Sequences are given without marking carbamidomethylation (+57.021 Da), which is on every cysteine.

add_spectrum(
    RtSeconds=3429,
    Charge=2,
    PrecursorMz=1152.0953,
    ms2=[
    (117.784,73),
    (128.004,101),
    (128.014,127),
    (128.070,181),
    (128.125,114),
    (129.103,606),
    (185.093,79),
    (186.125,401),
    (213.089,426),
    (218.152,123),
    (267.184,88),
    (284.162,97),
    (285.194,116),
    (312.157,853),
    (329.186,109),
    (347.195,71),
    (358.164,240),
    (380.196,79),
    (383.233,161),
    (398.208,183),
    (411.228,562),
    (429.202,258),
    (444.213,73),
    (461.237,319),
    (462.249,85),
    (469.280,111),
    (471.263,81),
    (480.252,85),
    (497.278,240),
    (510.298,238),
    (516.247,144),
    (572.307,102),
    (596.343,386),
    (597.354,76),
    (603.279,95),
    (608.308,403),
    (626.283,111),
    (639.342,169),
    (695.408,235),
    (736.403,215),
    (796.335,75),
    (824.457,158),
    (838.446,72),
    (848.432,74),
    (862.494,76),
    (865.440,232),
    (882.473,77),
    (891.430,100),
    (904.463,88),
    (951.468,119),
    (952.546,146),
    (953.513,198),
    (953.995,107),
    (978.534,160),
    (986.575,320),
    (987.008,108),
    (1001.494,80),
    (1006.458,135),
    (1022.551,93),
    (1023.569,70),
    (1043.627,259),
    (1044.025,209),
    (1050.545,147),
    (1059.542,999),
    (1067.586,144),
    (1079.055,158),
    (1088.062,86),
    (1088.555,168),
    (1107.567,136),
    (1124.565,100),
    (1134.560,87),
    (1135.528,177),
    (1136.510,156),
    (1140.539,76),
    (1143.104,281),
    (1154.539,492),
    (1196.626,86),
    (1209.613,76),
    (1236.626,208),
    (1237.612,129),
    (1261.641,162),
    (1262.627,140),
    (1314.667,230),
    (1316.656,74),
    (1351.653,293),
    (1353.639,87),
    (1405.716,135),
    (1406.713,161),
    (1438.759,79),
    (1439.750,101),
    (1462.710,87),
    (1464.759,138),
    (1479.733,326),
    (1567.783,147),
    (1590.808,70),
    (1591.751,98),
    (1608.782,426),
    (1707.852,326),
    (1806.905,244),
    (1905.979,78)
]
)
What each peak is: 1059.54 = y18 2+, 312.16 = int. PDV, 129.10 = y1-H2O, 411.23 = int. PDVV, 1608.78 = y13, 213.09 = int. PD, 608.31 = y5, 186.13 = b2, 596.34 = b6, 1479.73 = y12, 1707.85 = y14, 461.24 = y4, 1351.65 = y11, 1143.10 = parent-H2O 2+, 1806.91 = y15, 497.28 = b5, 510.30 = int. PDVVV, 695.41 = b7, 865.44 = y7, 736.40 = y6, 1236.63 = y10, 953.51 = y16 2+, 398.21 = b4, 639.34 = int. PDVVVE, 978.53 = y8, 824.46 = b8, 1079.06 = b19 2+, 1050.55 = b10-NH3, 1567.78 = b14, 952.55 = b9, 1067.59 = b10, 1107.57 = y9, 218.15 = y2, 469.28 = a5, 329.19 = y3-H2O, 1591.75 = y13-NH3, 1462.71 = y12-NH3, 1196.63 = b11, 480.25 = b5-NH3, 1438.76 = b13, 185.09 = int. PD-CO, 380.20 = b4-H2O, 1905.98 = y16, 848.43 = b15 2+, 444.21 = y4-NH3, 347.20 = y3
Putative peptide: GKPDVVVEKDEEIEKFNEAK
Estimated probability: 0.99
Close rivals: -
PTMs: none
Calculated monoisotopic mass: 2302.1693 Da
Precursor mass error: +2.9 ppm
Cleavages seen: 17 of 19
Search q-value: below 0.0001
Organism: Candida albicans
Order not fixed by the main ion series: G1-K2, P3-D4

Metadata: Sample from Candida albicans. The sample: material: isolated mitochondria; extract: FASP trypsin digest. Enzymatic digestion was performed using trypsin. Note that the data were acquired on LTQ Orbitrap Elite with HCD fragmentation.